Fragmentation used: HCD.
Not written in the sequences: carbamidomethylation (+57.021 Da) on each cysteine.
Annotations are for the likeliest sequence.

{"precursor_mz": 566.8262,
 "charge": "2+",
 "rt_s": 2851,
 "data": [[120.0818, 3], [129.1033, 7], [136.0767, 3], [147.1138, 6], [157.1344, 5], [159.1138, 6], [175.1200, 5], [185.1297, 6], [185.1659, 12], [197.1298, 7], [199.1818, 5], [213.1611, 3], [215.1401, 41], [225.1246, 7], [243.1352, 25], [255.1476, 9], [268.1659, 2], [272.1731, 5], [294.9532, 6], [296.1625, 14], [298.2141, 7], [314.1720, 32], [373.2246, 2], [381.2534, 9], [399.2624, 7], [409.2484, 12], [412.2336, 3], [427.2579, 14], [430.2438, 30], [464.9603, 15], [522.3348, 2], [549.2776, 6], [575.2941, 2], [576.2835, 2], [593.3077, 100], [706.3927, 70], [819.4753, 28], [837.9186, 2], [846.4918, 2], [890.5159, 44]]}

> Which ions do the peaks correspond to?
136.0767 -> imm(Y); 157.1344 -> internal LA-CO; 175.1200 -> y1; 185.1297 -> internal LA; 215.1401 -> a2; 225.1246 -> b2-H2O; 243.1352 -> b2; 255.1476 -> y2-NH3; 272.1731 -> y2; 296.1625 -> b3-H2O; 298.2141 -> internal LAL; 314.1720 -> b3; 373.2246 -> y3; 399.2624 -> a4; 409.2484 -> b4-H2O; 412.2336 -> y4-H2O; 427.2579 -> b4; 430.2438 -> y4; 522.3348 -> b5-H2O; 575.2941 -> y5-H2O; 576.2835 -> y5-NH3; 593.3077 -> y5; 706.3927 -> y6; 819.4753 -> y7; 890.5159 -> y8

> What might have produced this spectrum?
ELALIYGTPR
Reliability: very high, 99%

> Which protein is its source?
cAMP-dependent protein kinase type I-beta regulatory subunit (PRKAR1B, P31321), residues 202 to 211 (shared; other genes: 1).

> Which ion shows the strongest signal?
You are looking at y5 at m/z 593.3077, which corresponds to the last 5 residues (YGTPR), charge 1+.

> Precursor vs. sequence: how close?
Computed m/z 566.8217, giving +8.0 ppm error.

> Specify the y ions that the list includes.
y1, y2, y3, y4, y5, y6, y7 and y8.